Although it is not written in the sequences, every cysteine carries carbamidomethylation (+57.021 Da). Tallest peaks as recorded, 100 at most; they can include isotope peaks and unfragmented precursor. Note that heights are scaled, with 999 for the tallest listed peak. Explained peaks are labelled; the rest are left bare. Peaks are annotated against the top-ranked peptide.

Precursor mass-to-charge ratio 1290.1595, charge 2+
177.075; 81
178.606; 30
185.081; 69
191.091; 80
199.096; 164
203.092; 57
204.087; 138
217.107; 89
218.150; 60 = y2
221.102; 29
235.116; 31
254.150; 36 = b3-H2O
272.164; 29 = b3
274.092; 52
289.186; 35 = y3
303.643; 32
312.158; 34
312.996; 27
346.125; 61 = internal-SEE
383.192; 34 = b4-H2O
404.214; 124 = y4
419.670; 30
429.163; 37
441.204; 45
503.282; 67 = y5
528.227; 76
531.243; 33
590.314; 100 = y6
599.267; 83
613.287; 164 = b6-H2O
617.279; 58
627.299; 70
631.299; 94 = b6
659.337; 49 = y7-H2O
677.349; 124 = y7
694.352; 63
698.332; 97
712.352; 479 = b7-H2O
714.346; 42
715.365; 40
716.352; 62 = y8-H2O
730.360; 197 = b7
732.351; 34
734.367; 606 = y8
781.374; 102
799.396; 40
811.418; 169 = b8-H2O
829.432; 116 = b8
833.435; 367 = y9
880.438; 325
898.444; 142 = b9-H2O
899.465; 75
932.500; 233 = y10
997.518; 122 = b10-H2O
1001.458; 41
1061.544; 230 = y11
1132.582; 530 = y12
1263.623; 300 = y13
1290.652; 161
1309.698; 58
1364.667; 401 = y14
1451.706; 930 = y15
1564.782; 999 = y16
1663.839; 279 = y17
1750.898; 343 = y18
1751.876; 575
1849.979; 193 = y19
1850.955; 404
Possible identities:
#1 ALSEETVVSVLSTMAEVVGSSVDAAK (confidence 0.99)
Molecular formula: C109H187N27O42S
Calculated monoisotopic mass: 2578.3048 Da
Error: -0.1 ppm
Share of listed intensity explained: 69%
Protein: Catenin delta-1 isoform X1 (ctnnd1, A0A8M9Q686)
Position in protein: 760-785
Observed mass: 2578.304 Da
Residues the ladder does not order: A1-S3, E4-T6, A25-K26

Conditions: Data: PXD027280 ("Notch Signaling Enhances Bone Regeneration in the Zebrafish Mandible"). Species: Danio rerio. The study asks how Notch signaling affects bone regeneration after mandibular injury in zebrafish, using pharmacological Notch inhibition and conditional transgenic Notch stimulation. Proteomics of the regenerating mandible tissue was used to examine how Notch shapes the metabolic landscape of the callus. Conditions of this sample: material: regenerating mandible tissue. Digested with trypsin. Mass spectrometer: Q Exactive HF. Peaks come from MaxQuant's processed lists, in which most multiply charged fragments are given as 1+.